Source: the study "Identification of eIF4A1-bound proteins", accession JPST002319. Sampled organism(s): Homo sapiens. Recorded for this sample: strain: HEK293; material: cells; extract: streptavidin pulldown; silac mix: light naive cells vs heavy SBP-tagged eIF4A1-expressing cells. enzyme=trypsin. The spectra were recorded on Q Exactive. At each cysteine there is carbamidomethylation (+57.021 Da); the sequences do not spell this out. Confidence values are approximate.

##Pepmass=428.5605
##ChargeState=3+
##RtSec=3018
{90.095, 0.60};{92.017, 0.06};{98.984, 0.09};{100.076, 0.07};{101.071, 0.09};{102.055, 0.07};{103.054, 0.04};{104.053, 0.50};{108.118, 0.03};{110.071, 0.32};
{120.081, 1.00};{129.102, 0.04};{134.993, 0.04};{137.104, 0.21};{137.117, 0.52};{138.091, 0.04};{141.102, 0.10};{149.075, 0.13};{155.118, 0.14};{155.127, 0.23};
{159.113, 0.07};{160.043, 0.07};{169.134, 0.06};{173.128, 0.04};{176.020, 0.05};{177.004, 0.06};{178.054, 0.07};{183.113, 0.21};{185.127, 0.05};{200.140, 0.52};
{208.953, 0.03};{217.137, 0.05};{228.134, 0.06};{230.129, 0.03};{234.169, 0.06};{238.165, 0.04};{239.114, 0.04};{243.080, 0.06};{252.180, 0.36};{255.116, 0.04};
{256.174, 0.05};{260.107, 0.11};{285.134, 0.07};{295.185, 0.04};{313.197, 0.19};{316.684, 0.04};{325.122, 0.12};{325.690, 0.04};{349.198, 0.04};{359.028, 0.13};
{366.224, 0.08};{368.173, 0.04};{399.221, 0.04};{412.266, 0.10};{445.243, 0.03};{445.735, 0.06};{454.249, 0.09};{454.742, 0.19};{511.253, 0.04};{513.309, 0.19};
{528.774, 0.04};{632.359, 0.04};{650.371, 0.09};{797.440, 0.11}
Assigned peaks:
155.127 y1
256.174 y2
313.197 y3
412.266 y4
513.309 y5
650.371 y6
325.690 y6++
797.440 y7
399.221 y7++
528.774 y9++
228.134 b2
137.117 y1-H2O
238.165 y2-H2O
295.185 y3-H2O
632.359 y6-H2O
316.684 y6-H2O++
454.249 y8-H2O++
454.742 y8-NH3++
200.140 a2
239.114 int(HT)
260.107 int(MQ)
285.134 int(FH)
101.071 imm Q
104.053 imm M
110.071 imm H
120.081 imm F
Best hit: NLMQFHTVGTK[Label:13C(6)15N(2)] [firm, 99%]
Chemical formula: C50[13C]6H90N14[15N]2O16S
Matched intensity: 58%
Bonds covered: 8 of 10
Precursor neutral mass: 1282.660 Da
Stretches of unproven order: N1-L2, M3-Q4